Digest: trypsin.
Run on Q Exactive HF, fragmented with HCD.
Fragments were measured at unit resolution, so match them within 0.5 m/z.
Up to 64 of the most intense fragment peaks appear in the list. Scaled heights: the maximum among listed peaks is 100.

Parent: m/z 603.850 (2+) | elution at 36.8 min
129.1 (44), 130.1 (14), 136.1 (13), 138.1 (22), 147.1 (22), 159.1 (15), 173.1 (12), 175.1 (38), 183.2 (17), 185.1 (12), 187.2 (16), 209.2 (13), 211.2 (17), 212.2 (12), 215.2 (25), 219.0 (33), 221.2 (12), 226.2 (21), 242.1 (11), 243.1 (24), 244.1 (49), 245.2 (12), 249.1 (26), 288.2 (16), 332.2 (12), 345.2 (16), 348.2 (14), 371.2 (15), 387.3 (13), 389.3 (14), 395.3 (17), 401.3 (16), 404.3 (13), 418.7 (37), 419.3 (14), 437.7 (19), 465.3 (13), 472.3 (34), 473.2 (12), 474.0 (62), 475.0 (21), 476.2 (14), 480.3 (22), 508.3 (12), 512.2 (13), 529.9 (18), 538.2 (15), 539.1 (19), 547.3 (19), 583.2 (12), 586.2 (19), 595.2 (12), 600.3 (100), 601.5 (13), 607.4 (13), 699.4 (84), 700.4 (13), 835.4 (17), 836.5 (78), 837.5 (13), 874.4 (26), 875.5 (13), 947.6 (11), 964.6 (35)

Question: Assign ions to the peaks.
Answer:
175.1: y1
288.2: y2
401.3: y3
472.3: y4
600.3: y5
699.4: y6
836.5: y7
418.7: y7++
964.6: y8
547.3: y9++
243.1: b2
371.2: b3
508.3: b4
215.2: a2
480.3: a4
473.2: y4 M+1
601.5: y5 M+1
700.4: y6 M+1
837.5: y7 M+1

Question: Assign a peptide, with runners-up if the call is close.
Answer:
- LEQHVQALLR (99%)

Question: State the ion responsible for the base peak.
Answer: It is y5 at m/z 600.3: the last 5 residues (QALLR), charge 1+.

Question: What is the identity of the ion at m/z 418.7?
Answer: That peak, m/z 418.7, is y7++: the last 7 residues (HVQALLR), charge 2+.

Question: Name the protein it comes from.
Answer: Protein mono-ADP-ribosyltransferase PARP10 (PARP10, Q53GL7), residues 105 to 114.

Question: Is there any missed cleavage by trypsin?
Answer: Count: 0.